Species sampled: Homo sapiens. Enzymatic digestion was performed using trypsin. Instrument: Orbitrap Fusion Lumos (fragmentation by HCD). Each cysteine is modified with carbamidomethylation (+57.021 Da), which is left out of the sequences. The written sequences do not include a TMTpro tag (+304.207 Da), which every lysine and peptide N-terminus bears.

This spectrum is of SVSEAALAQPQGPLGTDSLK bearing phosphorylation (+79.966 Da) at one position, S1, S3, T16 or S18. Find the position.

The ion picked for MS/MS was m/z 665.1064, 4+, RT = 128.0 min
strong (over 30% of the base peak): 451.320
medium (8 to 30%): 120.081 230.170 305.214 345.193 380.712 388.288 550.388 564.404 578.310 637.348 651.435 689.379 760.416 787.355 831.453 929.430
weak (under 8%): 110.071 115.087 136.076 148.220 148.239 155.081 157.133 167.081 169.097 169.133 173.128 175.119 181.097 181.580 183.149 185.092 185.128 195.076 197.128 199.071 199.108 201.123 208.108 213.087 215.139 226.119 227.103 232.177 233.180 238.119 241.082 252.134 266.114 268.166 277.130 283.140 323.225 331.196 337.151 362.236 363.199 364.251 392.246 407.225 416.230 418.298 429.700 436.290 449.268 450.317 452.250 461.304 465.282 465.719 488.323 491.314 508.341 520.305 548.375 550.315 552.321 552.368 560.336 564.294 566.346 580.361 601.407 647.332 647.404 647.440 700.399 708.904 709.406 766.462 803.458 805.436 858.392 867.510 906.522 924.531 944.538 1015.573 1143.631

S3 fits b1 at 392.246 and b2 at 491.314; the alternative, S1, fails to. With the modification on S3 there is a fit to b4 at 787.355, b5 at 858.392 and b6 at 929.430; with it on T16 there is not. For y3 at 651.435, b4 at 787.355 and b6 at 929.430, S3 gives a match and placement on S18 gives none. Assigned site S3: SVS[Phospho]EAALAQPQGPLGTDSLK.

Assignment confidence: 0.99
Peak labels: 268.166 (GPL internal); 283.140 (PQG internal); 305.214 (whole tag); 364.251 (a1); 392.246 (b1); 451.320 (y1); 491.314 (b2); 560.336 (b3-H3PO4); 564.404 (y2); 651.435 (y3); 689.379 (b4-H3PO4); 708.904 (y11++); 709.406 (y11++ 13C); 760.416 (b5-H3PO4); 766.462 (y4); 787.355 (b4); 831.453 (b6-H3PO4); 858.392 (b5); 867.510 (y5); 906.522 (y6-H2O); 924.531 (y6); 929.430 (b6); 944.538 (b7-H3PO4); 1015.573 (b8-H3PO4); 1143.631 (b9-H3PO4)